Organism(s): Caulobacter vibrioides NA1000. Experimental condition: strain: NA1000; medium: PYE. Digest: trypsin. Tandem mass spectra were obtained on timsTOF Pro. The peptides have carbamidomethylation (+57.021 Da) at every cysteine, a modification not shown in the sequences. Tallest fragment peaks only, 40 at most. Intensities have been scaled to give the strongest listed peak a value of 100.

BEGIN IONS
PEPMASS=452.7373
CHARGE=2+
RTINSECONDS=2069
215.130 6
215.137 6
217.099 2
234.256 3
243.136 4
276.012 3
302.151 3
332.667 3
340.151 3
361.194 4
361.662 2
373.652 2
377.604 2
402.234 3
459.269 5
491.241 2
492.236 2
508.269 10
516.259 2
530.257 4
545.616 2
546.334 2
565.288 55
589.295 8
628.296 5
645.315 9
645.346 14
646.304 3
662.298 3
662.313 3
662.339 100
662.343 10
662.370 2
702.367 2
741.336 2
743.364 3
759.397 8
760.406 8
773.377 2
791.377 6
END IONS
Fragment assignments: a_2 (215.137), b_2 (243.136), internal PGF (302.151), y_2 (361.194), y_3-NH3 (491.241), y_3 (508.269), y_4 (565.288), y_5-NH3 (645.315), y_5 (662.339), y_6-H2O (773.377), y_6 (791.377)
Shortlist:
  LEPGFWR, 0.99
Modifications: none | Molecular formula: C44H61N11O10 | Cleavages seen: 5 of 6 | Organism: Caulobacter vibrioides | Stretches of unproven order: W6-R7